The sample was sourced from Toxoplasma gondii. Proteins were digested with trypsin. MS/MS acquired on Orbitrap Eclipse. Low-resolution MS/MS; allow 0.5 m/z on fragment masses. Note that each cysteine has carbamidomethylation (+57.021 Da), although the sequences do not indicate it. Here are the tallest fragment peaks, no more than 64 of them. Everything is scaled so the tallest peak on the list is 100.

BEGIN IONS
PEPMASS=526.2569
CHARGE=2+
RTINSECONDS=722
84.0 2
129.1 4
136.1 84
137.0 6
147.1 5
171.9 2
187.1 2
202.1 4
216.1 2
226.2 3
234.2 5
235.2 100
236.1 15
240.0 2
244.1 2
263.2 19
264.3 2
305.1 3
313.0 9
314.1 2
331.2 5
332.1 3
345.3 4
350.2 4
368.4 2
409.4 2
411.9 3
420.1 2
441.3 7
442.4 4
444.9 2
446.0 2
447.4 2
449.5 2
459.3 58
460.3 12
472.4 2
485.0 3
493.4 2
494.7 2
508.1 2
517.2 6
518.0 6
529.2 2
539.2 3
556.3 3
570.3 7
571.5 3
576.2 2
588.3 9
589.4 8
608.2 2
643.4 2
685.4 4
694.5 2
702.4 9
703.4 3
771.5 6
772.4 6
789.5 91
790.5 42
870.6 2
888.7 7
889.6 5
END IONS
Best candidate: YVSNEPGASK
Certainty: 0.99
Alternative assignments: none
Precursor mass error: +1.0 ppm; Explained intensity: 64%; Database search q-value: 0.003; Species: Toxoplasma gondii; Measured neutral mass: 1050.499 Da
Fragment assignments: 129.1: y1-H2O; 147.1: y1; 234.2: y2; 235.2: a2; 263.2: b2; 305.1: y3; 345.3: y4-NH3; 350.2: b3; 441.3: y5-H2O; 459.3: y5; 460.3: y5 isotope; 570.3: y6-H2O; 571.5: y6-H2O isotope; 588.3: y6; 685.4: y7-NH3; 702.4: y7; 703.4: y7 isotope; 771.5: y8-H2O; 772.4: y8-NH3; 789.5: y8; 790.5: y8 isotope